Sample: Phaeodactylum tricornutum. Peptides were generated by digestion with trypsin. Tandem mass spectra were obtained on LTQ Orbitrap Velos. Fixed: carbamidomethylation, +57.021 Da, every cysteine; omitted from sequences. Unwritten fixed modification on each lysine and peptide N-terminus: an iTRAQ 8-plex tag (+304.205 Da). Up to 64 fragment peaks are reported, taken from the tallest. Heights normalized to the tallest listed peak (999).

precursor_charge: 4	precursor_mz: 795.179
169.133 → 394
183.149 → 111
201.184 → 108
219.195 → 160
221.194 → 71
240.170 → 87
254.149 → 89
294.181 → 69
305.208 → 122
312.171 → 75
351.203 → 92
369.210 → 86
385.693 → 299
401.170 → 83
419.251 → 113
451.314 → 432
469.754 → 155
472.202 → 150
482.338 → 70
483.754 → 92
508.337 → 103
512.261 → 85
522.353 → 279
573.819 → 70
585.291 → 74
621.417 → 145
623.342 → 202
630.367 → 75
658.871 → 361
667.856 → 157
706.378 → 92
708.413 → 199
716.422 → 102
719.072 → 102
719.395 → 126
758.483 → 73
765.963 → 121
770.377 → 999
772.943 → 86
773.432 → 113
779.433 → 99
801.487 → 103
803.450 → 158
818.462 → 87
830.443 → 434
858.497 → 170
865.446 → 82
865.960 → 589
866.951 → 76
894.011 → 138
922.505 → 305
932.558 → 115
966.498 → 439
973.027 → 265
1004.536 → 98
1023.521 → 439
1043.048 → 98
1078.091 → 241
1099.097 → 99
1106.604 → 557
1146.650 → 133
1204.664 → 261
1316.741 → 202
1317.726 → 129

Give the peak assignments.
- y1, 451.314
- y2, 522.353
- y3, 621.417
- y4, 758.483
- y6, 932.558
- y8, 1146.650
- y8++, 573.819
- y9++, 630.367
- y10, 1316.741
- y10++, 658.871
- y11++, 708.413
- y12++, 772.943
- y13++, 830.443
- y14++, 865.960
- y15++, 922.505
- y16++, 973.027
- y18++, 1078.091
- y18+++, 719.072
- y19++, 1106.604
- y21++, 1204.664
- y21+++, 803.450
- b1, 419.251
- b3, 623.342
- b4, 770.377
- b6, 966.498
- b7, 1023.521
- b4-CH4SO, 706.378
- PVG internal, 254.149
- PVGP internal, 351.203
- GPIT internal, 369.210

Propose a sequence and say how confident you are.
NFGM[Oxidation]PVGPITLADEVGIDVSSHVAK
Confidence: 0.99

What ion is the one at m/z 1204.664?
m/z 1204.664 represents y21++, namely the last 21 residues (PVGPITLADEVGIDVSSHVAK), charge 2+.

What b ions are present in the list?
b1, b3, b4, b6 and b7.

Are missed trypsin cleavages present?
Count: 0.

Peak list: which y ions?
y1, y2, y3, y4, y6, y8, y9, y10, y11, y12, y13, y14, y15, y16, y18, y19 and y21.